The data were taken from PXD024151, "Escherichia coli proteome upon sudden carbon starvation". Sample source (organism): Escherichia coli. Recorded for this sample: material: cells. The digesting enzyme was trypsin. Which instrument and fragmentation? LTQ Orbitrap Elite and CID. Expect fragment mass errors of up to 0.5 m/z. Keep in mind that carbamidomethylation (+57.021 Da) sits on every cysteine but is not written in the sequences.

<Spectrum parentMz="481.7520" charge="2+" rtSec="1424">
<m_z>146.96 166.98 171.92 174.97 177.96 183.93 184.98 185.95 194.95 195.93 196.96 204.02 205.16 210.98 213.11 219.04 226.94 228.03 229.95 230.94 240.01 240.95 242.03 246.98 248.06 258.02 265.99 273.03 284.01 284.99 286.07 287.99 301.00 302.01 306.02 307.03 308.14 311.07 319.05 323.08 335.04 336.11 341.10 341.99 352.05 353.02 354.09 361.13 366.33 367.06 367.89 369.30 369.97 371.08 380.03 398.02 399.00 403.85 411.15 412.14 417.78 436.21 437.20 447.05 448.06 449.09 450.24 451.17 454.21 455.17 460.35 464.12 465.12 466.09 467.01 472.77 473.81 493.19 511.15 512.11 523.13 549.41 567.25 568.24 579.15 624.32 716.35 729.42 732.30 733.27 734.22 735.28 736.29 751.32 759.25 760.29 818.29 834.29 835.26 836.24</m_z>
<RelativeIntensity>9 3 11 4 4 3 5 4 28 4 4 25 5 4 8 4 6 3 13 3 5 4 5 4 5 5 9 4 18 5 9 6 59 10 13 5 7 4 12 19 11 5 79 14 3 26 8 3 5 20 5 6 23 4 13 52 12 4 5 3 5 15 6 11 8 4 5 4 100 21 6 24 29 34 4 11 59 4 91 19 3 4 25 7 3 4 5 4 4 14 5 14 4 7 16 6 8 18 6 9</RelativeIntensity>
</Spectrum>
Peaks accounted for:
146.96,y1
204.02,y2
319.05,y3
735.28,y6
834.29,y7
759.25,b6
210.98,b2-NH3
311.07,b3-H2O
301.00,a3
472.77,prec-H2O²⁺
736.29,y6 iso1
760.29,b6 iso1
835.26,y7 iso1
Sequences that fit: {"KVTWEDGK": "90%"}
Chemical formula: C43H67N11O14
Calculated monoisotopic mass: 961.4869 Da
Intensity explained: 15%
Bond coverage: 5 of 7
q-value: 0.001
Observed mass: 961.489 Da